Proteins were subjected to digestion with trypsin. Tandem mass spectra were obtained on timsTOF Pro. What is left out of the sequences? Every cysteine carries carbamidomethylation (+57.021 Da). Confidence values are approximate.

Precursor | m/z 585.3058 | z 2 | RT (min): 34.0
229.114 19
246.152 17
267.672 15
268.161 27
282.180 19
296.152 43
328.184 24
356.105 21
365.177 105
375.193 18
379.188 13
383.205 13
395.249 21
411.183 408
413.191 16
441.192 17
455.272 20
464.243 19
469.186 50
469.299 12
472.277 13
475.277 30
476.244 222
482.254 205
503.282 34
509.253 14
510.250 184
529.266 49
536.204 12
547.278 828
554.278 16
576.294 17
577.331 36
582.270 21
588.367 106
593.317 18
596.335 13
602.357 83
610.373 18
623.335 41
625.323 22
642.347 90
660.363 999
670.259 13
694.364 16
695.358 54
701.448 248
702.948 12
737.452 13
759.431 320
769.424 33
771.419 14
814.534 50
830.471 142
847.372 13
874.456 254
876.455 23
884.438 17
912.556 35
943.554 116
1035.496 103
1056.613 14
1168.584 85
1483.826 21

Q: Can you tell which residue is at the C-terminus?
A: Arginine [R].

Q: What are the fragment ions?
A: y2 246.152 | y3 375.193 | y4 476.244 | y5 547.278 | y6 660.363 | y7 759.431 | y8 874.456 | b3 296.152 | b4 411.183 | b5 510.250 | b6 623.335 | b7 694.364 | y5-H2O 529.266 | y6-H2O 642.347 | a3 268.161 | a5 482.254 | prec-H2O^2 576.294 | int(LD) 229.114 | int(LDV) 328.184

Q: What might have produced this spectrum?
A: (pyro)-QALDVIATEAR
How sure: 99%

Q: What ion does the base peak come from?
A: Assignment for m/z 660.363: y6, i.e. the last 6 residues (IATEAR), charge 1+.